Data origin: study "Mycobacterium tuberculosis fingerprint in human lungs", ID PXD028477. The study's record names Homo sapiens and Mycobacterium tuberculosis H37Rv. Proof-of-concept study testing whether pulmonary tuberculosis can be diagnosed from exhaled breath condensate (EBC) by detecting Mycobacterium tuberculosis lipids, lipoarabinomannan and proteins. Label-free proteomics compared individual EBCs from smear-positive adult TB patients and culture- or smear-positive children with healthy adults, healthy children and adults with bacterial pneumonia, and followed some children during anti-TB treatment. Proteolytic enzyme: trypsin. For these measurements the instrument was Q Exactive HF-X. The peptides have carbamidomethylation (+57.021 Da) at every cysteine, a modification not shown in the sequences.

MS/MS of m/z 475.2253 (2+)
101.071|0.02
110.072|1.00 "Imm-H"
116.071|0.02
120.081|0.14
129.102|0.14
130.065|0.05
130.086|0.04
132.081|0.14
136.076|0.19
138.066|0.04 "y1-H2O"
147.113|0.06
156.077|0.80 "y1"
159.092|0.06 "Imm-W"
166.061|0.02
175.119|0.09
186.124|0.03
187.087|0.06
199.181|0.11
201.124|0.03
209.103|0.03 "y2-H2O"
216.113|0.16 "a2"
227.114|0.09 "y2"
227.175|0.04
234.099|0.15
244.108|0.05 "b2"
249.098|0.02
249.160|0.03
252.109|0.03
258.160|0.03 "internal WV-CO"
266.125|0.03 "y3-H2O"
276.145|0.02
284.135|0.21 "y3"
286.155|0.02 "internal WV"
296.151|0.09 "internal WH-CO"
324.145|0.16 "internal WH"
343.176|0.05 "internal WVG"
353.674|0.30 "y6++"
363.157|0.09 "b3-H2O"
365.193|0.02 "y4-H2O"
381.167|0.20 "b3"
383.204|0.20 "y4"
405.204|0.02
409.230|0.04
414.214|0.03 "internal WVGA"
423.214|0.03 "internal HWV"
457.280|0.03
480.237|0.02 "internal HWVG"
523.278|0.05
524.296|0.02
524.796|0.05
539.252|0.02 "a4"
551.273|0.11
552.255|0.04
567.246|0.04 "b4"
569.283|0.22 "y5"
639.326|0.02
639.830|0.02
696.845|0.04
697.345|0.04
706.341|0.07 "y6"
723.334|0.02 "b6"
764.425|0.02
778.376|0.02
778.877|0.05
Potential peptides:
1. GWHWVGAH 0.99
Modified residues: none | Calculated monoisotopic mass: 948.4355 Da | Precursor error: +0.6 ppm | Share of listed intensity explained: 67% | Cleavages seen: 6 of 7 | Measured neutral mass: 948.436 Da | Residues whose order the peaks leave open: G1-W2